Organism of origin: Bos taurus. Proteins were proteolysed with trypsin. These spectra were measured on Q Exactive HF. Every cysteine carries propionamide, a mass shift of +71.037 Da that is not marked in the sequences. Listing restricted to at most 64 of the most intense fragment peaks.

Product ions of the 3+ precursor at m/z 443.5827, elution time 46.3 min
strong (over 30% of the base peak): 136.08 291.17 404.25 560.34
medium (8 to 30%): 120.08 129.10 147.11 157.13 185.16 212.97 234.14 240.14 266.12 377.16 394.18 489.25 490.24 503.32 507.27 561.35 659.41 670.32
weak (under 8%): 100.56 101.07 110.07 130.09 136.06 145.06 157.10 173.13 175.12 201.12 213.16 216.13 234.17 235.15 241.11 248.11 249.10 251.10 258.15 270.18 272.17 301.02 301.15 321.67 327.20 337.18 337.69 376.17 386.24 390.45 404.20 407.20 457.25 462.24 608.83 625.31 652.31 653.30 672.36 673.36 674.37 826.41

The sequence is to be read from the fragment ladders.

With m/z 443.5827 and charge 3+, the precursor has a neutral mass of 1327.726 Da.

The y ions, taken from the C-terminus, build up from water plus a proton (19.018):
y1 147.11: +128.09 = K
y2 234.14: +87.03 = S
y3 291.17: +57.03 = G
y4 404.25: +113.08 = L/I
y5 503.32: +99.07 = V
y6 560.34: +57.02 = G
y7 659.41: +99.07 = V
MH+ minus the last y ion: 669.32 = a gap (residues unknown)

b series read N-terminus first; origin at a proton (1.007):
b2 266.12: +265.11 = perhaps H + Q (order unknown)
b3 394.18: +128.06 = Q
b4 507.27: +113.09 = L/I
b ion 826.41: +319.14 = a gap (residues unknown)

Across the two ladders, b 507.27 to the complement of y 659.41: 163.06 = Y

From these steps alone: <265.11>QLYVGVLGSK. L is written for L/I.

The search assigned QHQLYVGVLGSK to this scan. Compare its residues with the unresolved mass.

265.11 Da is QH, whose residues add up to 265.117.
Its calculated mass is 1327.725 Da, and the precursor gives 1327.726.

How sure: 99%
Ion assignments: Y immonium at 136.08, y6 at 560.34, y4 at 404.25, y3 at 291.17, y1-18 at 129.10, b4 at 507.27, y7 at 659.41, b3 at 394.18, b4-17 at 490.24, b3-17 at 377.16, b4-18 at 489.25, y2 at 234.14, b2 at 266.12, internal VL-28 at 185.16, y1 at 147.11, y5 at 503.32, b2-18 at 248.11, b5-18 at 652.31, b3-18 at 376.17, internal VG at 157.10, b2-17 at 249.10, internal VL at 213.16, b7 at 826.41, b5-17 at 653.30, y1-17 at 130.09, a1 at 101.07, internal LGS at 258.15, y4-18 at 386.24, y2-18 at 216.13, H immonium at 110.07, internal GVL at 270.18, internal GVLG at 327.20, internal GS at 145.06